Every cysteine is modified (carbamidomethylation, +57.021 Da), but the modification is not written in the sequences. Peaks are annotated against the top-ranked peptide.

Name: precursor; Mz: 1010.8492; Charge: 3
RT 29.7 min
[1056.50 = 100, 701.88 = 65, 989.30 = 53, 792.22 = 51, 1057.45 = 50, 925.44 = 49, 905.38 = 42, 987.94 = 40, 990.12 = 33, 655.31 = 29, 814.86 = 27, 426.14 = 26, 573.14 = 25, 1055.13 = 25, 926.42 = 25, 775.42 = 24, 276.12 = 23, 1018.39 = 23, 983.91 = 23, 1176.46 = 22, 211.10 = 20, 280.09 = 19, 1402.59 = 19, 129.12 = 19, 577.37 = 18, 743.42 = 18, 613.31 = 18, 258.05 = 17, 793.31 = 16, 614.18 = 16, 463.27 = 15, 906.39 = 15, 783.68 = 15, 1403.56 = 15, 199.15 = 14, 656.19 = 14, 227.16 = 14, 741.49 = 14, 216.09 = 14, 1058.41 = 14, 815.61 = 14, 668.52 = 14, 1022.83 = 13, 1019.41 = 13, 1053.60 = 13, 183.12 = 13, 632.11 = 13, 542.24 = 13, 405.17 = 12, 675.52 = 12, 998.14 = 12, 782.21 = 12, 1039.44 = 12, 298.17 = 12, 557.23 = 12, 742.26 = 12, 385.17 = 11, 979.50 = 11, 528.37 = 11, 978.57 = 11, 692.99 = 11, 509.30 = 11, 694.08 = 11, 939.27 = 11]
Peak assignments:
mz,ion
183.12,b2-NH3
258.05,y2-H2O
276.12,y2
405.17,y3
463.27,b9++
542.24,b5
577.37,b11++
632.11,y5
655.31,b6
656.19,b6 isotope
668.52,b13-H2O++
701.88,y12++
741.49,b14++
775.42,y13++
792.22,y6
793.31,y6 isotope
814.86,b15++
905.38,y7
906.39,y7 isotope
925.44,b9
926.42,b9 isotope
939.27,y16++
987.94,y17++
998.14,b19-H2O++
1018.39,y8
1019.41,y8 isotope
1039.44,b10-NH3
1053.60,y18++
1056.50,b10
1057.45,b10 isotope
1176.46,y10
1402.59,y12
1403.56,y12 isotope
Candidates:
- KATLQIGNVMPLSQM[+15.9949]PEGTIICNLEEK, probability 0.99
Mods: oxidation on M15; Calculated monoisotopic mass: 3029.5236 Da; Mass error: +0.7 ppm; Intensity explained: 61%; Cleavages seen: 14 of 26; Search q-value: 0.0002; Observed mass: 3029.526 Da; Residues the ladder does not order: K1-Q5, G7-V9, L12-Q14, P16-E17, G18-T19, N23-L24, E26-K27

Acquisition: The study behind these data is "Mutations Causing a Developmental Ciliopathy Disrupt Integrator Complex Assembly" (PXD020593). Organisms in this study: Drosophila melanogaster and Homo sapiens. The digest was prepared with trypsin. The instrument used was Orbitrap Fusion. The fragment scans are low resolution (about ±0.5 m/z).